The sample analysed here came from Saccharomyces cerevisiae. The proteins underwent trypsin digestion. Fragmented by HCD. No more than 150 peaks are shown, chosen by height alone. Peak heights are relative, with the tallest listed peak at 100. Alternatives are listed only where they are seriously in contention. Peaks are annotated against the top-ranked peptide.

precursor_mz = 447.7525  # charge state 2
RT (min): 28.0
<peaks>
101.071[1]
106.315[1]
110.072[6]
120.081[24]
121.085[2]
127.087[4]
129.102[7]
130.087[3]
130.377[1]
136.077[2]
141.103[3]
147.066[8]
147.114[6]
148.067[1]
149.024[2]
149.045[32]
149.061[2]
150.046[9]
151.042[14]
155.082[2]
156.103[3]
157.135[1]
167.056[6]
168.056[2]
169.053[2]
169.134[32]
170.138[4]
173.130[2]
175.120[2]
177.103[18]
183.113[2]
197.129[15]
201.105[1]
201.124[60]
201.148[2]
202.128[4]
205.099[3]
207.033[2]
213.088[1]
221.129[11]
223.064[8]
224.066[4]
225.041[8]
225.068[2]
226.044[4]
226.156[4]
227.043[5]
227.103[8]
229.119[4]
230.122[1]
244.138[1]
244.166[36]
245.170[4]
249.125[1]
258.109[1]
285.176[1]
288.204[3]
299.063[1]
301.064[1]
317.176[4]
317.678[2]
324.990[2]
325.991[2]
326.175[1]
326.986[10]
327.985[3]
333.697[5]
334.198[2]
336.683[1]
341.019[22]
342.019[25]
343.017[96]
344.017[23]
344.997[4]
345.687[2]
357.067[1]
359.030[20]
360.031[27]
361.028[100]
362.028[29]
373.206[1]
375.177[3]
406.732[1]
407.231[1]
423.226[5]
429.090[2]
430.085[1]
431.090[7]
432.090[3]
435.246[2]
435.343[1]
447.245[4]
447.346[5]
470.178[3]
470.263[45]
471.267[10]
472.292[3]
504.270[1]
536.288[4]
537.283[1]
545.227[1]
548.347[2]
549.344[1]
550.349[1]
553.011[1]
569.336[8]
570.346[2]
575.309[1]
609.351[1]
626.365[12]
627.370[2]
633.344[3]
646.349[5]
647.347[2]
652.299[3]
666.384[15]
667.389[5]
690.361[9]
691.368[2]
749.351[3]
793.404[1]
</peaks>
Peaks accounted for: 201.124 [a2+], 470.263 [y4+], 244.166 [y2+], 666.384 [y6+], 471.267 [y4+ iso1], 569.336 [y5+], 129.102 [y1-H2O+], 147.114 [y1+], 333.697 [y6++], 667.389 [y6+ iso1], 423.226 [internal-PVPE], 229.119 [b2+], 202.128 [a2+ iso1], 226.156 [y2-H2O+], 245.170 [y2+ iso1], 130.087 [y1-NH3+], 334.198 [y6++ iso1], 373.206 [y3+], 407.231 [b4-H2O+], 326.175 [b3+], 230.122 [b2+ iso1]
Peptide: DIPVPEPK (prob. 0.99)
Molecular formula: C41H67N9O13; Theoretical neutral mass: 893.4858 Da; Matched intensity: 23%; Backbone bonds with an ion: 6 of 7; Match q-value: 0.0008; Protein's organism: Saccharomyces cerevisiae; Neutral mass: 893.490 Da; Residues the ladder does not order: D1-I2